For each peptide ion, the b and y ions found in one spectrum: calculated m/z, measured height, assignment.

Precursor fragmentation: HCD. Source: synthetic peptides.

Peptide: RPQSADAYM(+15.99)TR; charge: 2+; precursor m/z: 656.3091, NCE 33
  mz[175.119] = 31 = y1+
  mz[254.161] = 6 = b2+
  mz[276.167] = 6 = y2+
  mz[518.729] = 7 = b9++
  mz[540.289] = 18 = b5+
  mz[578.259] = 5 = y10++
  mz[655.316] = 100 = b6+
  mz[657.302] = 55 = y5+
  mz[726.353] = 17 = b7+
  mz[889.416] = 33 = b8+
  mz[1036.452] = 11 = b9+
  mz[1058.457] = 6 = y9+
  mz[1137.499] = 7 = b10+
  mz[1155.510] = 19 = y10+

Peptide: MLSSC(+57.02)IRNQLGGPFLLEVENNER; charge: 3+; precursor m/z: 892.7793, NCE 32
  mz[175.119] = 25 = y1+
  mz[245.132] = 48 = b2+
  mz[332.164] = 11 = b3+
  mz[532.247] = 33 = y4+
  mz[545.760] = 7 = b9++
  mz[659.324] = 8 = b12++
  mz[661.290] = 47 = y5+
  mz[760.358] = 61 = y6+
  mz[781.384] = 10 = b14++
  mz[889.401] = 93 = y7+
  mz[993.014] = 17 = y17++
  mz[1002.485] = 100 = y8+
  mz[1049.556] = 11 = y18++
  mz[1073.045] = 43 = b19++
  mz[1090.513] = 12 = b9+
  mz[1115.569] = 33 = y9+
  mz[1130.067] = 16 = b20++
  mz[1173.087] = 14 = y20++
  mz[1203.597] = 25 = b10+
  mz[1216.603] = 78 = y21++
  mz[1260.619] = 19 = b11+
  mz[1262.638] = 17 = y10+
  mz[1317.640] = 53 = b12+
  mz[1359.690] = 11 = y11+
  mz[1473.733] = 14 = y13+

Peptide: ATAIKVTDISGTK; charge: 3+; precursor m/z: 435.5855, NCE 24
  mz[147.113] = 3 = y1+
  mz[173.092] = 22 = b2+
  mz[196.611] = 1 = y4++
  mz[244.129] = 1 = b3+
  mz[248.160] = 2 = y2+
  mz[253.153] = 1 = y5++
  mz[305.182] = 4 = y3+
  mz[357.213] = 1 = b4+
  mz[361.190] = 1 = y7++
  mz[392.214] = 20 = y4+
  mz[400.729] = 1 = b8++
  mz[457.271] = 1 = b9++
  mz[474.772] = 36 = y9++
  mz[505.298] = 10 = y5+
  mz[531.314] = 19 = y10++
  mz[566.832] = 100 = y11++
  mz[584.377] = 2 = b6+
  mz[617.356] = 40 = y12++
  mz[620.325] = 8 = y6+
  mz[685.424] = 1 = b7+
  mz[721.373] = 21 = y7+
  mz[800.451] = 7 = b8+
  mz[820.441] = 25 = y8+
  mz[913.535] = 1 = b9+
  mz[948.536] = 10 = y9+
  mz[1061.620] = 1 = y10+

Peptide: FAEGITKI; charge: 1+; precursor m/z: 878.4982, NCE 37
  mz[219.113] = 100 = b2+
  mz[260.197] = 40 = y2+
  mz[348.155] = 21 = b3+
  mz[361.245] = 29 = y3+
  mz[405.177] = 63 = b4+

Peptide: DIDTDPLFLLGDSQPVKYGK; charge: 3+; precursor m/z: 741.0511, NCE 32
  mz[147.113] = 26 = y1+
  mz[204.134] = 22 = y2+
  mz[229.118] = 10 = b2+
  mz[346.211] = 15 = y6++
  mz[367.198] = 34 = y3+
  mz[445.193] = 14 = b4+
  mz[495.293] = 23 = y4+
  mz[511.269] = 8 = y9++
  mz[539.780] = 16 = y10++
  mz[596.322] = 22 = y11++
  mz[652.864] = 18 = y12++
  mz[657.273] = 34 = b6+
  mz[691.414] = 76 = y6+
  mz[770.357] = 43 = b7+
  mz[819.472] = 16 = y7+
  mz[906.504] = 24 = y8+
  mz[917.425] = 47 = b8+
  mz[1021.531] = 17 = y9+
  mz[1030.509] = 27 = b9+
  mz[1078.553] = 100 = y10+
  mz[1191.637] = 38 = y11+
  mz[1304.721] = 14 = y12+
  mz[1451.789] = 10 = y13+